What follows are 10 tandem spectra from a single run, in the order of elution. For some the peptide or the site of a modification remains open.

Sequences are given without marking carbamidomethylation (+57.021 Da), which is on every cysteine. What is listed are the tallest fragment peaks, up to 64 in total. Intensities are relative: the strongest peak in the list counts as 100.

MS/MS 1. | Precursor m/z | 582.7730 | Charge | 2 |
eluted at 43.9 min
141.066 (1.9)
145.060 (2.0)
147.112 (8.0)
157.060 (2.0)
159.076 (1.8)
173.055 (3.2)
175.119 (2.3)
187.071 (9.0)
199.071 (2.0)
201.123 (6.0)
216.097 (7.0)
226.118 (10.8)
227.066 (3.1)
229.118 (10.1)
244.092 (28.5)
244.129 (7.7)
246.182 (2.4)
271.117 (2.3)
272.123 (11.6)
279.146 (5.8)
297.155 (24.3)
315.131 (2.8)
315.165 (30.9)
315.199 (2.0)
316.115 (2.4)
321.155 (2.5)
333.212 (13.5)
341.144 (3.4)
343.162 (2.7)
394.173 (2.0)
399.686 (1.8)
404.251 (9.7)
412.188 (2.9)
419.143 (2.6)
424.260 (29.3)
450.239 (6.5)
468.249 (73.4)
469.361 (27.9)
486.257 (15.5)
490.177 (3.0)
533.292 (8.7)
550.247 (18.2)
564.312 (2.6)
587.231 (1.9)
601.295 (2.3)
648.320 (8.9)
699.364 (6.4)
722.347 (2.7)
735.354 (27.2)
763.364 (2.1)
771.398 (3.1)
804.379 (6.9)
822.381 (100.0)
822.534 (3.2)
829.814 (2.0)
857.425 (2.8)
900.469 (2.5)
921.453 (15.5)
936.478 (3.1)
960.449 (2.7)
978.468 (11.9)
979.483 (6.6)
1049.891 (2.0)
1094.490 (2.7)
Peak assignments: 822.38 is y8 | 315.17 is a4 | 244.09 is b3 | 735.35 is y7 | 921.45 is y9 | 333.21 is y3 | 978.47 is y10 | 272.12 is internal N(+0.98)GV | 226.12 is internal GVS-H2O | 404.25 is y4 | 187.07 is b2 | 648.32 is y6 | 533.29 is y5 | 147.11 is y1 | 244.13 is internal GVS | 216.10 is a3 | 804.38 is y8-H2O | 173.06 is internal N(+0.98)G | 227.07 is b3-NH3 | 412.19 is b5-H2O | 343.16 is b4 | 960.45 is y10-H2O | 419.14 is internal SSDE | 246.18 is y2 | 316.12 is internal DEA | 145.06 is internal N(+0.98)G-CO | 315.20 is y3-H2O | 159.08 is a2
What it could be: {"AN(+0.98)GVSSDEASVK": 0.95}

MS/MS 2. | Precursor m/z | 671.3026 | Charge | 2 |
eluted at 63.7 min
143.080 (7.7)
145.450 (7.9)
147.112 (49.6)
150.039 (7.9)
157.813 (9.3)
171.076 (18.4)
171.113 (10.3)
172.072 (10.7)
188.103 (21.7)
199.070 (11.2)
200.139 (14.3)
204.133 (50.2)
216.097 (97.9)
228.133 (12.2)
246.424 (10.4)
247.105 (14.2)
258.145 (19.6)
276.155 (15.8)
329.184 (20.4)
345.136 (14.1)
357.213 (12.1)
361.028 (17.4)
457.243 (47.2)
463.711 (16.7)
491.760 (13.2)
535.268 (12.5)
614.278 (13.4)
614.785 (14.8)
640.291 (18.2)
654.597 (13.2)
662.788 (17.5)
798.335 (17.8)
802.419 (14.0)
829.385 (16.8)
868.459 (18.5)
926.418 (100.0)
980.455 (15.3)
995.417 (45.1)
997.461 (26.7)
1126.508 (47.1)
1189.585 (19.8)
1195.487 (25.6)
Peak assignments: 926.42 is y8 | 216.10 is b2 | 147.11 is y1 | 1126.51 is y10 | 995.42 is b9 | 997.46 is y9 | 1195.49 is b11 | 188.10 is a2 | 329.18 is y3-H2O | 258.15 is y2-H2O | 662.79 is precursor-NH3++ | 829.39 is y7 | 463.71 is y8++ | 276.16 is y2 | 614.79 is y11++ iso1 | 345.14 is b3 | 614.28 is y11++ | 199.07 is b2-NH3
What it could be: {"NTEAPFSPEAEK with a sodium ion in place of a proton (+21.982 Da) (unlocalised)": 0.90}

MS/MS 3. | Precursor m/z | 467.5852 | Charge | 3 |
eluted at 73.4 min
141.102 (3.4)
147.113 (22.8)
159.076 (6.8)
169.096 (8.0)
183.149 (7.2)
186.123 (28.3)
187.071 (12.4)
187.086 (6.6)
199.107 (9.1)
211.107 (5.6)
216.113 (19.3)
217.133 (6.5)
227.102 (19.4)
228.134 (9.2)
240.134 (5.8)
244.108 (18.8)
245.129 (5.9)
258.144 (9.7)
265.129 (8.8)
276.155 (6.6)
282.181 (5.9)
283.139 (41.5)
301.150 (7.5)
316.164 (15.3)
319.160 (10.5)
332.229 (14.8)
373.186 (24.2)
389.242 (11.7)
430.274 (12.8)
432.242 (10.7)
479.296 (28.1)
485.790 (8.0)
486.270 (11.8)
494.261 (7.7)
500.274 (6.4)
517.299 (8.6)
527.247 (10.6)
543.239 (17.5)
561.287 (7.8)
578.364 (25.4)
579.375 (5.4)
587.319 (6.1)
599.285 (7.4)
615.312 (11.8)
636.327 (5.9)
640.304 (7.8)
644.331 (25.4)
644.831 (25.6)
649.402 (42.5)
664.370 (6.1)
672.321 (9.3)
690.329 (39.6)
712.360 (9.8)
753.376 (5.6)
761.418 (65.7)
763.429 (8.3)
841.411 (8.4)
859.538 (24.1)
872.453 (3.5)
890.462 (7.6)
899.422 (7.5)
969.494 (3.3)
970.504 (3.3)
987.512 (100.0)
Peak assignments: nothing assigned
What it could be: unassigned

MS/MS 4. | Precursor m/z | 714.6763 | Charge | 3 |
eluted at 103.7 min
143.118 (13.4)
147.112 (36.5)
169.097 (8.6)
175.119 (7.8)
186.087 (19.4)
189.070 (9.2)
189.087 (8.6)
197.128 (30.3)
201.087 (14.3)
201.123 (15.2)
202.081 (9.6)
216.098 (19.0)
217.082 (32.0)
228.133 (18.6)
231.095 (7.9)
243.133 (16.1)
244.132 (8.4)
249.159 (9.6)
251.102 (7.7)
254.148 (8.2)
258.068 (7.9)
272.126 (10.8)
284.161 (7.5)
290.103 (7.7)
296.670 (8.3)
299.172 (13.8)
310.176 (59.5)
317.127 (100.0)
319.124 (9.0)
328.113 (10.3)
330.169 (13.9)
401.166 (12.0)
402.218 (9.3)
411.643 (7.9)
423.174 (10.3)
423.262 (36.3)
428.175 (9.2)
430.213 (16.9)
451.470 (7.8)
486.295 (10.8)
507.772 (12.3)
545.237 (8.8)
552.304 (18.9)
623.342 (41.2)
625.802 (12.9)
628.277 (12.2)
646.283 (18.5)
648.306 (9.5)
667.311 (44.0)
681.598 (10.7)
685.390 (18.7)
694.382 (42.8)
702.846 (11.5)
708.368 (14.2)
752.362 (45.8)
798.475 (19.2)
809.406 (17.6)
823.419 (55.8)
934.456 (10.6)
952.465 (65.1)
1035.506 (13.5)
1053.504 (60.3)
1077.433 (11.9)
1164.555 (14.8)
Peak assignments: 317.13 is b3 | 952.47 is y8 | 1053.50 is y9 | 310.18 is y2 | 823.42 is y7 | 694.38 is y6 | 623.34 is y5 | 147.11 is y1 | 423.26 is y3 | 217.08 is internal SE | 186.09 is internal GQ | 216.10 is internal SQ | 552.30 is y4 | 228.13 is internal IN | 646.28 is b6 | 430.21 is b4 | 243.13 is internal EI | 201.12 is internal IS | 1164.56 is y10-NH3 | 201.09 is internal EA | 330.17 is internal ISE | 299.17 is internal GQI | 1035.51 is y9-H2O | 625.80 is y11-H2O++ | 628.28 is b6-H2O | 401.17 is internal EEAA | 272.13 is internal EAA | 934.46 is y8-H2O | 202.08 is internal NS | 402.22 is a4 | 189.07 is b2 | 189.09 is internal SE-CO
What it could be: {"MGQISEINSQTEEAAEIYK at M+1": 0.99}

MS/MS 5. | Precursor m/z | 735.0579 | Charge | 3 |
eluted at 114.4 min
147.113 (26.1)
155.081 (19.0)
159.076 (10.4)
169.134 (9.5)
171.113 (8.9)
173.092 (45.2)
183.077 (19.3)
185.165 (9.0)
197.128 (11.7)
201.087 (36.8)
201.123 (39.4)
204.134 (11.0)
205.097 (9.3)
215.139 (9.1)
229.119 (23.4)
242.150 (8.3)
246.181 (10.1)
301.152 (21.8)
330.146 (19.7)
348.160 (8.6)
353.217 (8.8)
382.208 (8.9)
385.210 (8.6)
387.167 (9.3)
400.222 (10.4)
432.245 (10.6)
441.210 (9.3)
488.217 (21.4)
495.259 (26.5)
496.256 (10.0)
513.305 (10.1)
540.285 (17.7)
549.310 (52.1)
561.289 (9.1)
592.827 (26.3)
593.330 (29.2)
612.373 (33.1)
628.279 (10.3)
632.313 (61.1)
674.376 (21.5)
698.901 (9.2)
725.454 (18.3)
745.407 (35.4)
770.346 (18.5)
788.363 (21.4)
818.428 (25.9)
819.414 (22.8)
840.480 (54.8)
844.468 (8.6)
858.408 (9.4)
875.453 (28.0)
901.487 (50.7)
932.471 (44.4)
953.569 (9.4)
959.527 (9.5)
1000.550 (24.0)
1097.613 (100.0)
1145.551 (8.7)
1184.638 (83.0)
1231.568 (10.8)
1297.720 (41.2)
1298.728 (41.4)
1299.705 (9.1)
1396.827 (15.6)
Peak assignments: 1097.61 is y10 | 1184.64 is y11 | 632.31 is y5 | 549.31 is y10++ | 901.49 is y8 | 173.09 is a2 | 1298.73 is y12 iso1 | 1297.72 is y12 | 201.12 is internal IS | 201.09 is b2 | 745.41 is y6 | 593.33 is y11++ iso1 | 495.26 is y4 | 592.83 is y11++ | 147.11 is y1 | 1000.55 is y9 | 301.15 is internal GTAA | 788.36 is b9-H2O | 488.22 is b5-H2O | 330.15 is b3-H2O | 183.08 is b2-H2O | 197.13 is internal PV | 204.13 is y2 | 159.08 is internal GT | 169.13 is internal PV-CO | 205.10 is internal FG | 387.17 is b4-H2O | 698.90 is y13++ | 171.11 is internal AV | 353.22 is internal PVGV | 348.16 is b3 | 844.47 is y7 | 242.15 is internal AAV
What it could be: {"EAFGTGTAAVISPVGVLHYQGK at M+1": 0.99}

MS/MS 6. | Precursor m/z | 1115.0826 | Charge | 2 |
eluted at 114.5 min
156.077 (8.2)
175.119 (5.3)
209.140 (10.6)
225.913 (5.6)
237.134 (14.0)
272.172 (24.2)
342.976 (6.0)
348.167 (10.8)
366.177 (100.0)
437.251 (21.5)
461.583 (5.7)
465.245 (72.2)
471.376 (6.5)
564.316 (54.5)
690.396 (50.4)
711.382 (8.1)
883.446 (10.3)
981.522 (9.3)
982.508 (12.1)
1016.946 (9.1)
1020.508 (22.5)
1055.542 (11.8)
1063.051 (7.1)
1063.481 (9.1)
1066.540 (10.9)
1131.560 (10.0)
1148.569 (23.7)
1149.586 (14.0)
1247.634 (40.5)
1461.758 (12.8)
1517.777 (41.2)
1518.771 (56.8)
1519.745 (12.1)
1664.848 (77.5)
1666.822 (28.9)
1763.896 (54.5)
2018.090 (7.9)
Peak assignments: 366.18 is b3 | 1664.85 is y16 | 465.25 is b4 | 1518.77 is y15 iso1 | 1763.90 is y17 | 564.32 is b5 | 690.40 is y6 | 1517.78 is y15 | 1247.63 is y12 | 272.17 is y2 | 1148.57 is y11 | 1020.51 is y10 | 437.25 is a4 | 237.13 is internal HV | 348.17 is b3-H2O | 209.14 is internal HV-CO | 1131.56 is y11-NH3 | 981.52 is b9 | 711.38 is b6 | 175.12 is y1
What it could be: {"IDHVVFGNVVQSGADAAYLPR at M+1": 0.99}

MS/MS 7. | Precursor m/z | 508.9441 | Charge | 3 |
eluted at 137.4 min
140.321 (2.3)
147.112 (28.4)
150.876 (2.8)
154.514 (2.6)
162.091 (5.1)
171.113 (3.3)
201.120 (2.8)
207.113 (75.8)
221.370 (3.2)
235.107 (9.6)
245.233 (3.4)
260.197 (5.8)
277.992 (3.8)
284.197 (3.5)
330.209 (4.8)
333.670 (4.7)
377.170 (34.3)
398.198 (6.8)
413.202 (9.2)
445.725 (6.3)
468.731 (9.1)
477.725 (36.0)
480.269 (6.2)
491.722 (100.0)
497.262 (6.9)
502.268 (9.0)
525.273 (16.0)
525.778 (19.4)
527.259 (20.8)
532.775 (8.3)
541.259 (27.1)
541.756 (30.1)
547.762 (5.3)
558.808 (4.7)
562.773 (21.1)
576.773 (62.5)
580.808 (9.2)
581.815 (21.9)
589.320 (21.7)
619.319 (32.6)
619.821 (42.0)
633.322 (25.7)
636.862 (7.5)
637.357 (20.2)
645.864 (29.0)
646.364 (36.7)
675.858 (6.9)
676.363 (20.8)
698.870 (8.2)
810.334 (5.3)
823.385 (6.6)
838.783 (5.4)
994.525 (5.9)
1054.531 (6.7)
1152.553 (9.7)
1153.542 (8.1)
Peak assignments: 207.11 is a2 | 646.36 is y11++ iso1 | 645.86 is y11++ | 147.11 is y1 | 589.32 is y10++ | 637.36 is y11-NH3++ | 1152.55 is b10 | 235.11 is b2 | 580.81 is y10-NH3++ | 532.78 is y9++ | 636.86 is y11-H2O++ | 497.26 is y8++ | 260.20 is y2 | 284.20 is internal VAI
What it could be: {"SFLIAPWEVAILK with a calcium ion in place of two protons (+37.947 Da); the site is not settled": 0.90}

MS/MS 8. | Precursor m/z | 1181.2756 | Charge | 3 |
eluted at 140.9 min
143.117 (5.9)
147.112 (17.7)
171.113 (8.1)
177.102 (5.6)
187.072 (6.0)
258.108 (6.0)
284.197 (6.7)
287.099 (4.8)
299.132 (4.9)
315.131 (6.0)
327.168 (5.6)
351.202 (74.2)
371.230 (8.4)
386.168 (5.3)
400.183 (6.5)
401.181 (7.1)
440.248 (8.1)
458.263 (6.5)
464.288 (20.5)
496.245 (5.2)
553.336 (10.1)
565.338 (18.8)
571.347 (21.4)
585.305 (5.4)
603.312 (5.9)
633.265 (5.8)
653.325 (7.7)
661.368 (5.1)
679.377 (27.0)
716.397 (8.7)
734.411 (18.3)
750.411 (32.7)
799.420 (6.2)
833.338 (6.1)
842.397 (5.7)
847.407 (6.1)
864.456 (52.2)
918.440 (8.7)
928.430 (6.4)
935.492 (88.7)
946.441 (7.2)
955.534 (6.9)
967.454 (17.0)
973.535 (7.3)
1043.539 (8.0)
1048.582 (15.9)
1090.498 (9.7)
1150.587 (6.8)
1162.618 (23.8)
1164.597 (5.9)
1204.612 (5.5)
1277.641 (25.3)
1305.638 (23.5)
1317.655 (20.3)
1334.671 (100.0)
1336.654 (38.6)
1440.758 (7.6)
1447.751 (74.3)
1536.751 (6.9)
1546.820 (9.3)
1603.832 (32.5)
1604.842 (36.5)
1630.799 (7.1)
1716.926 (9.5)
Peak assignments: 1334.67 is y13 | 935.49 is y9 | 1447.75 is y14 | 351.20 is y3 | 864.46 is y8 | 1604.84 is y16 iso1 | 750.41 is y7 | 1603.83 is y16 | 679.38 is y6 | 1277.64 is y12 | 1162.62 is y11 | 571.35 is b6 | 464.29 is y4 | 1317.66 is y13-NH3 | 565.34 is y5 | 734.41 is b7 | 147.11 is y1 | 1048.58 is y10 | 553.34 is b6-H2O | 1716.93 is y17 | 1546.82 is y15 | 716.40 is b7-H2O | 371.23 is b4 | 171.11 is b2 | 440.25 is b5-H2O | 973.54 is b10-H2O | 401.18 is internal NANT | 284.20 is b3 | 400.18 is internal IGDN | 458.26 is b5 | 315.13 is internal QGE | 258.11 is internal GEA | 187.07 is internal GE | 143.12 is a2 | 386.17 is internal AQGE | 661.37 is y6-H2O | 287.10 is internal GDN
What it could be: {"GILSSLYTGVSGMTAQGEALGVIGDNIANANTIGFK at M+2": 0.98}

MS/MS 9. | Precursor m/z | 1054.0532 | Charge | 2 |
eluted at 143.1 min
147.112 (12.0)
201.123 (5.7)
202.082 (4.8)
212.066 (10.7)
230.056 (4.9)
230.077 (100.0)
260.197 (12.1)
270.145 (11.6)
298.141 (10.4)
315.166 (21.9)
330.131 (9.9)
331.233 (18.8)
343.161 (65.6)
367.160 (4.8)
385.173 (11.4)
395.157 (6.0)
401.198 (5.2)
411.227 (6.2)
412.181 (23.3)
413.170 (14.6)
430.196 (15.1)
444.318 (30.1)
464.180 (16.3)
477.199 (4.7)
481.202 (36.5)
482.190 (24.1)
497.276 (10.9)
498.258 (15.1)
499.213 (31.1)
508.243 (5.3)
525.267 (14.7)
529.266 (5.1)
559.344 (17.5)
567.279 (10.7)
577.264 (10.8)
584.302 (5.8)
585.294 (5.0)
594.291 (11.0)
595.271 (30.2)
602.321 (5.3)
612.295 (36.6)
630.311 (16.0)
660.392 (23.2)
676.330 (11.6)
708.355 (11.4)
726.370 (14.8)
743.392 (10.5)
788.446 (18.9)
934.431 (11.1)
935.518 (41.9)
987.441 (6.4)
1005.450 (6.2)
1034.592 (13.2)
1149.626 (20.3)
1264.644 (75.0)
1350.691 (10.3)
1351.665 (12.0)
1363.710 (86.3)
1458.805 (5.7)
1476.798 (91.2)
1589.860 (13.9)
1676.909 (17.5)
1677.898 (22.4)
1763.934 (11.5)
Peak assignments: 230.08 is b2 | 1476.80 is y13 | 1363.71 is y12 | 1264.64 is y11 | 343.16 is b3 | 935.52 is y8 | 612.30 is b6-H2O | 499.21 is b5-H2O | 444.32 is y4 | 412.18 is b4-H2O | 660.39 is y6 | 1677.90 is y15 iso1 | 315.17 is a3 | 1149.63 is y10 | 788.45 is y7 | 331.23 is y3 | 1676.91 is y15 | 559.34 is y5 | 630.31 is b6 | 430.20 is b4 | 726.37 is b7-NH3 | 413.17 is b4-NH3 | 1589.86 is y14 | 1034.59 is y9 | 260.20 is y2 | 147.11 is y1 | 1763.93 is y16 | 212.07 is b2-H2O | 743.39 is b7 | 330.13 is internal VDD | 201.12 is internal LS | 202.08 is a2 | 477.20 is internal DDVF
What it could be: {"DNLSSILVDDVFQTDLAIK at M+1": 0.99}

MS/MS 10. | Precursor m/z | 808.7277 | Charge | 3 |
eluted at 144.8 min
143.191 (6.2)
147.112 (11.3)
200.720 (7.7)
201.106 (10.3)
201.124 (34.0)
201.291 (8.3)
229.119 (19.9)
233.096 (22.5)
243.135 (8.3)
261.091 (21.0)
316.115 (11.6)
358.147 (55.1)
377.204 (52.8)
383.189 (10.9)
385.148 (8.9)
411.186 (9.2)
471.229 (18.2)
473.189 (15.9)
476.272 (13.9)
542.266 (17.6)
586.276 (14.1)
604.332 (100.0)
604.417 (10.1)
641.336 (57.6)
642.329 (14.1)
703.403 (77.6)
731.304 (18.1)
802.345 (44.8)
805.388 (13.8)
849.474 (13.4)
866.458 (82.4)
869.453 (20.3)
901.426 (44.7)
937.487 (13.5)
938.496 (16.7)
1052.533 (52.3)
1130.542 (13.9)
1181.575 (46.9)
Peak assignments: 604.33 is y6 | 866.46 is y8 | 703.40 is y7 | 641.34 is internal PMEIAV | 358.15 is b3 | 377.20 is y3 | 1052.53 is y10 | 1181.58 is y11 | 802.35 is b7 | 901.43 is b8 | 201.12 is internal VT | 233.10 is a2 | 261.09 is b2 | 229.12 is internal ID | 471.23 is internal PMEI | 731.30 is b6 | 542.27 is internal PMEIA | 938.50 is y9 iso1 | 473.19 is internal DIED | 476.27 is y4 | 937.49 is y9 | 316.12 is internal EDA | 147.11 is y1 | 243.14 is internal EI
What it could be: {"MEPMEIAVIDIEDAYVGAVTEK at M+1": 0.98}

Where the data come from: Sample conditions: organism: Bdellovibrio bacteriovorus; material: cells; extract: whole cell extract; method: Q Exactive, HCD, 120 min gradient. Digestion was done with trypsin. Fragmentation used: HCD.